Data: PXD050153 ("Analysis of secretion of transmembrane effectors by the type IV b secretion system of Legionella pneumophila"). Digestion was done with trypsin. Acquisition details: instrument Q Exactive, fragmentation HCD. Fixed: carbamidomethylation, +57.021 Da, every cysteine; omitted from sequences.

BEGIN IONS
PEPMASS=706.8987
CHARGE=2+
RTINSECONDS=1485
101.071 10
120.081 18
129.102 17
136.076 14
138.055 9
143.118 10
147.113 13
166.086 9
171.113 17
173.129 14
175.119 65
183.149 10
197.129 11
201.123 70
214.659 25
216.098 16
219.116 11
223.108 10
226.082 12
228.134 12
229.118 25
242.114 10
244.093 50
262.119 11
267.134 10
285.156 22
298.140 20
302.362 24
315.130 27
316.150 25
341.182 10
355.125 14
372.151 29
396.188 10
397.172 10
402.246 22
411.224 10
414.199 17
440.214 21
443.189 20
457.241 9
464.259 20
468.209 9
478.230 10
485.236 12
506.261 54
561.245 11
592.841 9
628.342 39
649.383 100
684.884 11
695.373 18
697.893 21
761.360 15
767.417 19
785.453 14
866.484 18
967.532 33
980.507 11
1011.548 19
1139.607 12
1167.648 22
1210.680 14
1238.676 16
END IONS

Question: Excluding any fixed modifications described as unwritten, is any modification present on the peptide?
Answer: Modifications to report: none.

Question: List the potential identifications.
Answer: DISLTVRPEQVR
Confidence: 99%

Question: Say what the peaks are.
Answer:
imm Q: 101.071
y(1): 175.119
a(2): 201.123
int QV: 228.134
b(2): 229.118
b(3)-H2O: 298.140
b(3): 316.150
y(3): 402.246
b(4)-H2O: 411.224
y(10)^2+: 592.841
y(5): 628.342
y(11)^2+: 649.383
precursor-H2O^2+: 697.893
y(6)-NH3: 767.417
b(7): 785.453
y(7)-NH3: 866.484
y(8)-NH3: 967.532
b(9): 1011.548
b(10): 1139.607
y(10)-NH3: 1167.648
a(11): 1210.680
b(11): 1238.676

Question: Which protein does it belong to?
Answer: Cell envelope integrity protein TolA (tolA, A0A2S6EZU4), residues 320 to 331; the same sequence is also encoded elsewhere (other genes: 1).

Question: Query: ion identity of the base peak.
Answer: m/z 649.383 corresponds to y(11)^2+, i.e. the last 11 residues (ISLTVRPEQVR), charge 2+.